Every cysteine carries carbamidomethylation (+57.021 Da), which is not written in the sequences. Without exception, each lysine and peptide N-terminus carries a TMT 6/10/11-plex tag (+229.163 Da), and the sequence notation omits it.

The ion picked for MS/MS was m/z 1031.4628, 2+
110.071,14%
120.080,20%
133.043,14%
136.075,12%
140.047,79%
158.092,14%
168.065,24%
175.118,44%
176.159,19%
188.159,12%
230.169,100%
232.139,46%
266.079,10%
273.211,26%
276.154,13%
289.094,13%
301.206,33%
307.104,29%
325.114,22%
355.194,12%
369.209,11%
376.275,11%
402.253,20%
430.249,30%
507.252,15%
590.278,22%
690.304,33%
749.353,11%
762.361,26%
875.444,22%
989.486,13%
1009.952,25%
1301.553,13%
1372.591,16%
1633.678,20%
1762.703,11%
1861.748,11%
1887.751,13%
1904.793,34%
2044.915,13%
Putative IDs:
- AECTALNCYTWTEGR picked at isotope +1 - outside chance
- AECTALN[Deamidated]CYTWTEGR - outside chance
A deamidated peptide is hard to tell from a heavier isotope of the unmodified one.
Neutral mass: 2060.911 Da (M+1 peak)
Fragment matches for the leading candidate:
175.118,y1
232.139,y2
749.353,y6
301.206,b1
430.249,b2
590.278,b3
762.361,b5
875.444,b6
989.486,b7
158.092,y1-NH3
273.211,a1
402.253,a2
133.043,imm(C(cam))
136.075,imm(Y)
230.169,whole tag

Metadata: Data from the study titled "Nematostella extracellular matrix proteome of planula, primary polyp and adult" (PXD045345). The biological source of the sample is Nematostella vectensis. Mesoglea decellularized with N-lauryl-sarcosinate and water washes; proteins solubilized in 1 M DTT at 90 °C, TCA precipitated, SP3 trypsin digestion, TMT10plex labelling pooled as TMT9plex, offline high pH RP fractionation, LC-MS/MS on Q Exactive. Experimental condition: material: decellularized mesoglea (extracellular matrix). Proteins were digested with trypsin. Acquisition was done on Q Exactive.